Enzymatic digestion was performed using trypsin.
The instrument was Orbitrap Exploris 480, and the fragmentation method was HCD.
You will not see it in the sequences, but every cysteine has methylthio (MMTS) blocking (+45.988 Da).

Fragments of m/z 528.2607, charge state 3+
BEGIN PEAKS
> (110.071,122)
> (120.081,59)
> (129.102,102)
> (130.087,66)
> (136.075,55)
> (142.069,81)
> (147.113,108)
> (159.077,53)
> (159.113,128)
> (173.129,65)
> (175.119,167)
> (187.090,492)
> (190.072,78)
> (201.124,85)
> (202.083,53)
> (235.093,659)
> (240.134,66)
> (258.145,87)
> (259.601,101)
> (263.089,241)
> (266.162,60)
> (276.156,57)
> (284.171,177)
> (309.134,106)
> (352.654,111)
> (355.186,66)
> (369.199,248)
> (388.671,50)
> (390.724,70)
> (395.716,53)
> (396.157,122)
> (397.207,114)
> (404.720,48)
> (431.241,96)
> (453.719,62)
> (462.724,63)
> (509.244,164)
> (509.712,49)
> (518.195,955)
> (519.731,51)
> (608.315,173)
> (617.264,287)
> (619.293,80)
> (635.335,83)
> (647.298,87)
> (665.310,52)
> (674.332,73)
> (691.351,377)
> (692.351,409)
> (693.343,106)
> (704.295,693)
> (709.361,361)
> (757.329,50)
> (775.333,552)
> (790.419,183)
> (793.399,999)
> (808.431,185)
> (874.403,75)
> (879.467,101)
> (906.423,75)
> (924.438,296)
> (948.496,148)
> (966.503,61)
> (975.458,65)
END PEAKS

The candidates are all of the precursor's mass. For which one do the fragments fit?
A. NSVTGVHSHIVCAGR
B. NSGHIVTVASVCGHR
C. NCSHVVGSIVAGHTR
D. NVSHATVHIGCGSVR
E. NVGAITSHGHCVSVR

Answer: B, NSGHIVTVASVCGHR. Matched b and y ions by option: 3 for A, 22 for B, 1 for C, 5 for D and 1 for E.

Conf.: very strong
What each peak is: y4+ at 518.195; y6+ at 704.295; y7+ at 775.333; y13++ at 691.351; b7+ at 709.361; y5+ at 617.264; y3+ at 369.199; b8+ at 808.431; b8-H2O+ at 790.419; b6+ at 608.315; y1+ at 175.119; b5+ at 509.244; b10-H2O+ at 948.496; b4+ at 396.157; immonium H at 110.071; y6++ at 352.654; y5++ at 309.134; b9+ at 879.467; y4++ at 259.601; int(VAS) at 258.145; int(VT) at 201.124; b4-NH3++ at 190.072; y8+ at 874.403; int(VAS-H2O) at 240.134; b7++ at 355.186; int(VT-CO) at 173.129; y9+ at 975.458; b10+ at 966.503; b2+ at 202.083; b8-H2O++ at 395.716; int(AS) at 159.077; y7-H2O+ at 757.329; b8++ at 404.720
Probable co-eluting peptide: MMTGGFFHK, 2+, precursor 528.24. Ions: y1+ at 147.113; b2+ at 263.089; y2+ at 284.171; y3+ at 431.241; y6+ at 692.351; y7+ at 793.399; y8+ at 924.438